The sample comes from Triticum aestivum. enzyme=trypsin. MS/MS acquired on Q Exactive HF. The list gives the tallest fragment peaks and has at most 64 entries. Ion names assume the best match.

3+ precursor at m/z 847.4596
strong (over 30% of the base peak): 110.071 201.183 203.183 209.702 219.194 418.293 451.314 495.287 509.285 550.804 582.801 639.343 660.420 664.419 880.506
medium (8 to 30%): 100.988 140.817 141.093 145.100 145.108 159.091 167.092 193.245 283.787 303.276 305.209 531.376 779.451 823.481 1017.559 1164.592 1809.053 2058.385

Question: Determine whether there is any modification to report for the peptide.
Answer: The answer is yes: an iTRAQ 8-plex tag on the N-terminus, oxidation on M7 and an iTRAQ 8-plex tag on K16.

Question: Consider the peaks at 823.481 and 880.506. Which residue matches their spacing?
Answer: Gap 57.025: glycine (G), residue mass 57.021.

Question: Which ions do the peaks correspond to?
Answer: {"y1+ +K[iTRAQ8plex]": 451.31, "y3+ +NV": 664.42, "y4+ +D": 779.45, "b1+ +[iTRAQ8plex]-L": 418.29, "b2+ +L": 531.38, "b3+ +E": 660.42, "b4+ +Y": 823.48, "b5+ +G": 880.51, "b6+ +H": 1017.56, "b6++": 509.29, "b7+ +M[Oxidation]": 1164.59, "b7++": 582.80, "b8++ +L": 639.34, "immonium H": 110.07, "whole tag": 305.21}

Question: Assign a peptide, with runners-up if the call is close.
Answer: [iTRAQ8plex]-LLEYGHM[Oxidation]LVQEQDNVK[iTRAQ8plex]
Estimated probability: 0.98

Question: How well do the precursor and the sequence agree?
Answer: Taking 847.4595 as the calculated m/z, the error equals +0.2 ppm.